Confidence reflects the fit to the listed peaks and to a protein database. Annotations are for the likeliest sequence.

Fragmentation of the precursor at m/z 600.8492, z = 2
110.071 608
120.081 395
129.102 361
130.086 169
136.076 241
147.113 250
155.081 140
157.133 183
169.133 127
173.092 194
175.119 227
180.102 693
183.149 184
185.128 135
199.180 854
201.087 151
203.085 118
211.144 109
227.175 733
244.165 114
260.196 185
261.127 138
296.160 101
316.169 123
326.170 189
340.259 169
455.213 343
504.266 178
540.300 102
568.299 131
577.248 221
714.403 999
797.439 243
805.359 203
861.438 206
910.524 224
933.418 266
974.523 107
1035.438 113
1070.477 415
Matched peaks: y1 = 147.113, y2 = 260.196, y4 = 504.266, y6 = 714.403, y7 = 861.438, y8 = 974.523, b2 = 227.175, b3 = 340.259, y1-H2O = 129.102, y1-NH3 = 130.086, y7-CH4SO = 797.439, y8-CH4SO = 910.524, a2 = 199.180, PID internal = 326.170, PIDE internal = 455.213, PIDEL internal = 568.299
Candidates, best first: {"ILLM(+15.99)PIDELK": 0.99}
Modifications: oxidation on M4
Formula: C55H97N11O16S
Mass error: +0.2 ppm
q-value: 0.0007
Stretches of unproven order: P5-I6, D7-E8

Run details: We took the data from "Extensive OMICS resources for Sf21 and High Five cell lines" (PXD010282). Species listed for the study: Spodoptera frugiperda and Trichoplusia ni. Sample conditions: strain: Sf21; material: cells; extract: tryptic peptides, high pH reversed-phase prefractionated; method: MaxQuant Andromeda peak list, HCD FTMS. Proteins were cut into peptides with trypsin. Where isotope peaks gave a fragment's charge, it was converted to its singly charged m/z.